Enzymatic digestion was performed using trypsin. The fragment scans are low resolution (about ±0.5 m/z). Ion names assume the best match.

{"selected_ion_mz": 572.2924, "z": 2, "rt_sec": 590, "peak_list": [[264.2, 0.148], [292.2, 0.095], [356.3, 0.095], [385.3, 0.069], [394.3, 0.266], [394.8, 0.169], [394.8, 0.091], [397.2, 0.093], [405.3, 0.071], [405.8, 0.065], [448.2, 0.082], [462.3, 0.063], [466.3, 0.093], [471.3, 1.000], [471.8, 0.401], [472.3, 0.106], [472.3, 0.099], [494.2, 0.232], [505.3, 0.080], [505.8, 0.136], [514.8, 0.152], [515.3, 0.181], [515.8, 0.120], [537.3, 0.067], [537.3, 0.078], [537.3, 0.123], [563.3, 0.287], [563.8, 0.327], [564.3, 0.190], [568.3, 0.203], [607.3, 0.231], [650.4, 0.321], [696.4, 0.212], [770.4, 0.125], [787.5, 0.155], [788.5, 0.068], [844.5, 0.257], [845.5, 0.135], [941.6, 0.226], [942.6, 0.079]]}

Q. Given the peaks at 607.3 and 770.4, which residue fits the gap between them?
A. The gap comes to 163.1. The residue that fits is tyrosine (Y), residue mass 163.1.

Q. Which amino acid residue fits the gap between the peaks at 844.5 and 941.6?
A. Difference 97.1, in line with proline (P) (residue mass 97.1).

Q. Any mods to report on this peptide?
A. No, none to report.

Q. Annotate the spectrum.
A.
537.3 y4
650.4 y5 +L
787.5 y6 +H
394.3 y6++
844.5 y7 +G
941.6 y8 +P
471.3 y8++
514.8 y9++ +S
494.2 b5
607.3 b6 +L
770.4 b7 +Y
356.3 y3-H2O
466.3 a5
563.3 prec-H2O++
788.5 y6 isotope
845.5 y7 isotope
942.6 y8 isotope

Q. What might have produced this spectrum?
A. DSPGHLYQVK
Reliability: 0.99